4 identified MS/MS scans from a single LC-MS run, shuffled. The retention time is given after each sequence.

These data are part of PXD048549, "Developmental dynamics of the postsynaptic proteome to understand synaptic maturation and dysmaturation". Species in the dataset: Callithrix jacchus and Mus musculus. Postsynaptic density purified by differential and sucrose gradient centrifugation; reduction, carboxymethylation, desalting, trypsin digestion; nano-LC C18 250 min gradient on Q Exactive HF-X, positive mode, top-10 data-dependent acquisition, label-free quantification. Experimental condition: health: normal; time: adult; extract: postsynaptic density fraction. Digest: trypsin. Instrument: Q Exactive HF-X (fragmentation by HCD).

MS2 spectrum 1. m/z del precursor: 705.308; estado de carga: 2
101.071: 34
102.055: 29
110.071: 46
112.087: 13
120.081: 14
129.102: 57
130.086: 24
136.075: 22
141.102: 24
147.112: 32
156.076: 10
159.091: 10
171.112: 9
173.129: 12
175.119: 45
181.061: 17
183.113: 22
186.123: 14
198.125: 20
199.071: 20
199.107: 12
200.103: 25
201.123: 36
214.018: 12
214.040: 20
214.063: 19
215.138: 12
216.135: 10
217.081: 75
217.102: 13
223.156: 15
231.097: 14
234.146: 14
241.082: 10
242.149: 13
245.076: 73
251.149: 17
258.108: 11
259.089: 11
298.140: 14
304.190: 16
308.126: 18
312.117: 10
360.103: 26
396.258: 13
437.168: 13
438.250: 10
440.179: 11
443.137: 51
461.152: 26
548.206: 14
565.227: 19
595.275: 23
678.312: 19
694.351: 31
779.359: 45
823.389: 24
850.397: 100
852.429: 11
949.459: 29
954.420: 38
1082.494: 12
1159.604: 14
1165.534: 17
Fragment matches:
m/z 147.112: y1 +K
m/z 308.126: y2 +C(+58.01)
m/z 437.168: y3 +E
m/z 565.227: y4 +Q
m/z 678.312: y5 +L
m/z 779.359: y6 +T
m/z 850.397: y7 +A
m/z 949.459: y8 +V
m/z 1165.534: y10 +DT
m/z 245.076: b2 +DE
m/z 360.103: b3 +D
m/z 461.152: b4 +T
m/z 129.102: y1-H2O
m/z 130.086: y1-NH3
m/z 548.206: y4-NH3
m/z 443.137: b4-H2O
m/z 217.081: a2
m/z 101.071: imm. Q
m/z 102.055: imm. E
Plausible peptides:
1. DEDTVATLQEC(+58.01)K: 0.99
Retention time: 154.1 min

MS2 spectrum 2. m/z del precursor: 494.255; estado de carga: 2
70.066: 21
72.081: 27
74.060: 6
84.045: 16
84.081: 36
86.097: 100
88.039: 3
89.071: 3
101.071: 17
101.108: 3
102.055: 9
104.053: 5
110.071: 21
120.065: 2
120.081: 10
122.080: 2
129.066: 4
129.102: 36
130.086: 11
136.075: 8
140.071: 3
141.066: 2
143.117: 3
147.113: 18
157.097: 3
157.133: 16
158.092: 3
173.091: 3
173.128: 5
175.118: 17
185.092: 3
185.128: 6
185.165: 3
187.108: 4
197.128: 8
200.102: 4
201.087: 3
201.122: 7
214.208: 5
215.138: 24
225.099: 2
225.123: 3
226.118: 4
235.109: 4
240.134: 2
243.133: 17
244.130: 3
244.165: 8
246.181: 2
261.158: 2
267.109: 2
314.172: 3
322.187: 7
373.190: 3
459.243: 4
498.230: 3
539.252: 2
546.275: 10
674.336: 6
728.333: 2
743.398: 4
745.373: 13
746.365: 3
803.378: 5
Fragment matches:
m/z 175.118: y1 +R
m/z 322.187: y2 +F
m/z 459.243: y3 +H
m/z 546.275: y4 +S
m/z 674.336: y5 +Q
m/z 745.373: y6 +A
m/z 373.190: y6++
m/z 243.133: b2 +LE
m/z 314.172: b3 +A
m/z 158.092: y1-NH3
m/z 225.123: b2-H2O
m/z 215.138: a2
m/z 173.091: int EA-CO
m/z 200.102: int AQ
m/z 201.087: int EA
m/z 225.099: int SH
m/z 84.045: imm. E-H2O
m/z 86.097: imm. L/I
m/z 101.071: imm. Q
m/z 102.055: imm. E
m/z 110.071: imm. H
m/z 120.081: imm. F
Plausible peptides:
1. LEAQSHFR: 0.99
Retention time: 96.8 min

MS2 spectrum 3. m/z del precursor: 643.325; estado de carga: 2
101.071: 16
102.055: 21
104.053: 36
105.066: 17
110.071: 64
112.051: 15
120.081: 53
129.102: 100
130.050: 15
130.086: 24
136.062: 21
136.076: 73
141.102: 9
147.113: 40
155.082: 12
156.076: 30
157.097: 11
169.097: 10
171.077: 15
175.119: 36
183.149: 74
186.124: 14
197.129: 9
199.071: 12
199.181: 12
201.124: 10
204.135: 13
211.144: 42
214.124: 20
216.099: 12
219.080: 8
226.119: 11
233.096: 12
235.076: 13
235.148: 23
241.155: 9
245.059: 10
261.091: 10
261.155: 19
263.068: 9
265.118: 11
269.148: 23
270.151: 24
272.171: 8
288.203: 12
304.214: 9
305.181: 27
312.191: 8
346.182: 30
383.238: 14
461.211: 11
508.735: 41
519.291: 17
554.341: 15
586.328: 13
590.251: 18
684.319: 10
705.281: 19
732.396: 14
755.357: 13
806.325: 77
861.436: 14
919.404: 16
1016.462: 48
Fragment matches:
m/z 175.119: y1 +R
m/z 346.182: y3 +GN
m/z 461.211: y4 +N(+0.98)
m/z 590.251: y5 +E
m/z 705.281: y6 +D
m/z 806.325: y7 +T
m/z 919.404: y8 +I
m/z 1016.462: y9 +P
m/z 508.735: y9++
m/z 157.097: b2 +VG
m/z 129.102: a2
m/z 312.191: int PIT
m/z 102.055: imm. E
Plausible peptides:
1. VGIPITDEN(+0.98)GNR: 0.95
Retention time: 157.3 min

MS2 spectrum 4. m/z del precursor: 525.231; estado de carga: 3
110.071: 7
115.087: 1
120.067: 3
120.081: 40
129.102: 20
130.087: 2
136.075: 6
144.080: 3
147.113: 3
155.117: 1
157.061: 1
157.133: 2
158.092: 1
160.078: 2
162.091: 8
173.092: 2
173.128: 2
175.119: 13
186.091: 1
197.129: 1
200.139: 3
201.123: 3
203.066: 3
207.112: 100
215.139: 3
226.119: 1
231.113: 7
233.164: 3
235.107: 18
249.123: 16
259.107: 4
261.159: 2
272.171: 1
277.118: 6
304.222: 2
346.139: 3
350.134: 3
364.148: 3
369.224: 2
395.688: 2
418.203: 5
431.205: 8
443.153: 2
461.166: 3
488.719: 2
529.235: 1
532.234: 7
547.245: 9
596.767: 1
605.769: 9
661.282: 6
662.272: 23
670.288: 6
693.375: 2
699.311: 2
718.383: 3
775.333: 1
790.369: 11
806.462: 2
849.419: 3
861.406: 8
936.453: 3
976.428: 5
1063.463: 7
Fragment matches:
m/z 175.119: y1 +R
m/z 418.203: y3 +NE
m/z 547.245: y4 +E
m/z 662.272: y5 +D
m/z 790.369: y6 +K
m/z 395.688: y6++
m/z 861.406: y7 +A
m/z 431.205: y7++
m/z 976.428: y8 +D
m/z 488.719: y8++
m/z 1063.463: y9 +S
m/z 532.234: y9++
m/z 605.769: y10++ +F
m/z 670.288: y11++ +E
m/z 235.107: b2 +SF
m/z 364.148: b3 +E
m/z 158.092: y1-NH3
m/z 529.235: y4-H2O
m/z 596.767: y10-H2O++
m/z 661.282: y11-H2O++
m/z 346.139: b3-H2O
m/z 207.112: a2
m/z 200.139: int AK
m/z 203.066: int SD
m/z 249.123: int FE-CO
m/z 259.107: int FE-H2O
m/z 277.118: int FE
m/z 350.134: int FSD
m/z 120.081: imm. F
Plausible peptides:
1. SFEFSDAKDENER: 0.99
Retention time: 137.6 min